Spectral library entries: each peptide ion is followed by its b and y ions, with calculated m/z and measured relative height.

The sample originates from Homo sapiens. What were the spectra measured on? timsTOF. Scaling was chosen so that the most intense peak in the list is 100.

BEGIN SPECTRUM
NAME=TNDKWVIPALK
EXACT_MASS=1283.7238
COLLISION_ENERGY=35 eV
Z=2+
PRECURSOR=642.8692
Product m/z,Height (%),label
1138.625,34,b10+
1069.641,42,y9+
1025.542,58,b9+
954.614,33,y8+
954.504,37,b8+
857.452,12,b7+
826.519,49,y7+
744.367,42,b6+
645.299,12,b5+
640.439,30,y6+
541.371,37,y5+
428.287,100,y4+
331.125,52,b3+
260.197,38,y2+
END SPECTRUM

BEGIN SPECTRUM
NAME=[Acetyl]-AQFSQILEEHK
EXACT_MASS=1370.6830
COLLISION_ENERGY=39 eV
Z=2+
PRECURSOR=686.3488
Product m/z,Height (%),label
1258.643,9,y10+
1130.584,3,y9+
959.483,19,b8+
830.441,100,b7+
768.425,31,y6+
655.341,30,y5+
542.257,28,y4+
413.214,34,y3+
242.114,23,b2+
END SPECTRUM

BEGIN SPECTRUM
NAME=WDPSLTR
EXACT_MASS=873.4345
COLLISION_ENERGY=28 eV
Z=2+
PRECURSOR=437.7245
Product m/z,Height (%),label
688.362,43,y6+
573.336,100,y5+
486.198,27,b4+
476.283,19,y4+
389.251,17,y3+
302.114,28,b2+
276.167,25,y2+
175.119,33,y1+
END SPECTRUM

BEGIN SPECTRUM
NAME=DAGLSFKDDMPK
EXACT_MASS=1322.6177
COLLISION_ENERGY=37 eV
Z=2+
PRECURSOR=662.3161
Product m/z,Height (%),label
1080.539,64,y9+
1080.467,100,b10+
967.455,65,y8+
949.426,33,b9+
880.423,68,y7+
834.399,22,b8+
733.355,68,y6+
719.372,86,b7+
605.260,77,y5+
490.233,84,y4+
375.206,40,y3+
357.177,17,b4+
244.166,36,y2+
244.093,49,b3+
END SPECTRUM

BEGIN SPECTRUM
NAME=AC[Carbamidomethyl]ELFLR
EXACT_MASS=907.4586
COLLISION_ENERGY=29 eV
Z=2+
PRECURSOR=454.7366
Product m/z,Height (%),label
837.429,41,y6+
677.398,29,y5+
548.355,84,y4+
435.271,100,y3+
232.075,88,b2+
END SPECTRUM

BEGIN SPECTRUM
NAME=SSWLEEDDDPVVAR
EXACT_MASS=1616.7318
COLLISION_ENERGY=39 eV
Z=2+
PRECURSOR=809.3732
Product m/z,Height (%),label
1257.596,41,y11+
1144.512,85,y10+
1077.401,15,b9+
1015.469,52,y9+
962.374,22,b8+
886.427,43,y8+
847.347,31,b7+
771.400,19,y7+
732.320,74,b6+
656.373,50,y6+
603.277,76,b5+
541.346,94,y5+
474.235,100,b4+
444.293,37,y4+
361.151,67,b3+
345.224,42,y3+
246.156,59,y2+
END SPECTRUM

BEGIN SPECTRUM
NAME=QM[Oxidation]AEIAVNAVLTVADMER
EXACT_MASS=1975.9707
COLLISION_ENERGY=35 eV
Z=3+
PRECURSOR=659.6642
Product m/z,Height (%),label
944.451,49,b9+
934.466,74,y8+
821.382,59,y7+
759.371,83,b7+
720.334,38,y6+
660.302,78,b6+
659.345,100,y12++
621.266,76,y5+
END SPECTRUM

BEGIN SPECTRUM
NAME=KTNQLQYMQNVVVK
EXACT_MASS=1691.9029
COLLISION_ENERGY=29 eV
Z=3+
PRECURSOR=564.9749
Product m/z,Height (%),label
980.523,30,y8+
876.457,81,b7+
817.460,28,y7+
713.394,11,b6+
686.420,100,y6+
585.336,37,b5+
558.361,62,y5+
472.251,53,b4+
END SPECTRUM

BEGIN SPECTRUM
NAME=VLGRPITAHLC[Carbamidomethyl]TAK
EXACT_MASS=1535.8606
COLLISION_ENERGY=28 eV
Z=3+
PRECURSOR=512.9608
Product m/z,Height (%),label
1111.593,29,y10+
945.563,92,b9+
808.504,60,b8+
800.408,70,y7+
737.467,100,b7+
729.371,93,y6+
719.403,79,y13++
662.861,96,y12++
660.366,65,b12++
592.312,58,y5+
473.285,11,b9++
426.282,57,b4+
END SPECTRUM

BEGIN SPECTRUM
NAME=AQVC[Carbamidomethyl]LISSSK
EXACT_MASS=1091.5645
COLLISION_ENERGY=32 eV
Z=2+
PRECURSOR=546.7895
Product m/z,Height (%),label
893.476,45,y8+
794.408,100,y7+
634.377,22,y6+
572.286,34,b5+
521.293,45,y5+
408.209,25,y4+
321.177,42,y3+
END SPECTRUM

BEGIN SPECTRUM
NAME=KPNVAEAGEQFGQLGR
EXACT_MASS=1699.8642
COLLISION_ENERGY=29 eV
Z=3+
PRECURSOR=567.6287
Product m/z,Height (%),label
1228.596,27,b12+
1024.506,36,b10+
896.447,5,b9+
805.432,27,y7+
767.405,34,b8+
710.383,58,b7+
677.373,40,y6+
639.346,47,b6+
530.305,100,y5+
512.757,60,b10++
510.303,44,b5+
473.283,25,y4+
345.224,5,y3+
END SPECTRUM

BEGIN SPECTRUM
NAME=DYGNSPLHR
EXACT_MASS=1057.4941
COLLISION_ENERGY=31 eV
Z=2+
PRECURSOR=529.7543
Product m/z,Height (%),label
780.411,45,y7+
723.390,56,y6+
609.347,42,y5+
522.315,100,y4+
425.262,59,y3+
312.178,62,y2+
END SPECTRUM